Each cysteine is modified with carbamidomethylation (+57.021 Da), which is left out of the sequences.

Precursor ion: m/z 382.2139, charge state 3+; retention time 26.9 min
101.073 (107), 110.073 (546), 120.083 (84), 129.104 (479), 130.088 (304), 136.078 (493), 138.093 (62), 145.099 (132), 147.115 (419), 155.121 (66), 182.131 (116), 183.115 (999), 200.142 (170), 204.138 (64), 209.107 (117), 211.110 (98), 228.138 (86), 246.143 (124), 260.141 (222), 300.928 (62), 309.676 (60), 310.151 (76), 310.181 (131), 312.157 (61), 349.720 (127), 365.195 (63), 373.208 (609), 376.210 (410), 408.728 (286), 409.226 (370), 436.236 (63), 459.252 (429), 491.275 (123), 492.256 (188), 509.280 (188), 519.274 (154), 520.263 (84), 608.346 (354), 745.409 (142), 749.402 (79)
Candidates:
- QVTAHVQAYK (prob. 99%)
Modifications: none | Backbone bonds with an ion: 7 of 9 | Organism: Brochothrix thermosphacta | Order not shown by the fragments: Q1-V2, Q7-A8
What each peak is: a1 101.073, imm H 110.073, y1-H2O 129.104, y1-NH3 130.088, imm Y 136.078, y1 147.115, a2 200.142, internal AH 209.107, b2-NH3 211.110, b2 228.138, b5-H2O++ 260.141, b6-H2O++ 309.676, y2 310.181, b3-NH3 312.157, y6++ 373.208, precursor-H2O+++ 376.210, y7++ 408.728, b8-H2O++ 409.226, internal AHVQ 436.236, y8++ 459.252, y4-NH3 492.256, y4 509.280, b5-H2O 519.274, b5-NH3 520.263, y5 608.346, y6 745.409

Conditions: Experimental condition: material: bacterial cells; medium: meat simulation medium; time: exponential growth phase. enzyme=trypsin. Instrument: Q Exactive HF-X; fragmentation: HCD.